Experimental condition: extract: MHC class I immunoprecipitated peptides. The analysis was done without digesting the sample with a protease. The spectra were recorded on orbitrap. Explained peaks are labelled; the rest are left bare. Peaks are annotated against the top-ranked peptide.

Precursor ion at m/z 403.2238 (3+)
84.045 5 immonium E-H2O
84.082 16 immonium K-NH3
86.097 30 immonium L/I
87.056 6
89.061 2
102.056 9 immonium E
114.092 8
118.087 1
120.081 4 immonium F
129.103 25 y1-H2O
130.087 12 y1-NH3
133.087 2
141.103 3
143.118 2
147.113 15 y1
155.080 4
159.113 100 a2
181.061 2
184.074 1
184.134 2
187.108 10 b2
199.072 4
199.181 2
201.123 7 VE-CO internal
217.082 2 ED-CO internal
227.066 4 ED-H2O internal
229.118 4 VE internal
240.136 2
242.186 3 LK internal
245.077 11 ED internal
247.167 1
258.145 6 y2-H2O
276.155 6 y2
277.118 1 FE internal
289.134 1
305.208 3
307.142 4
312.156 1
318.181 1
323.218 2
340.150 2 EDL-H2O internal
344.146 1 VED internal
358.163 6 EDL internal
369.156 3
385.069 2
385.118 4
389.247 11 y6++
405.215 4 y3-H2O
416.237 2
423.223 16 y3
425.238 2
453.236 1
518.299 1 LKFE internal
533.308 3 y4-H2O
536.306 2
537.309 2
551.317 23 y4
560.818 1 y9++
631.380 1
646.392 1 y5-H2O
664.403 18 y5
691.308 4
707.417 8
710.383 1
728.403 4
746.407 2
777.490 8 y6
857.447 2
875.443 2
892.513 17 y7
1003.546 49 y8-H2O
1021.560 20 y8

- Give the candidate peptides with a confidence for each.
  SVEDLLKFEK
Confidence: confident

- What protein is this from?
  Mitochondrial fission 1 protein (FIS1, Q9Y3D6), residues 10 to 19.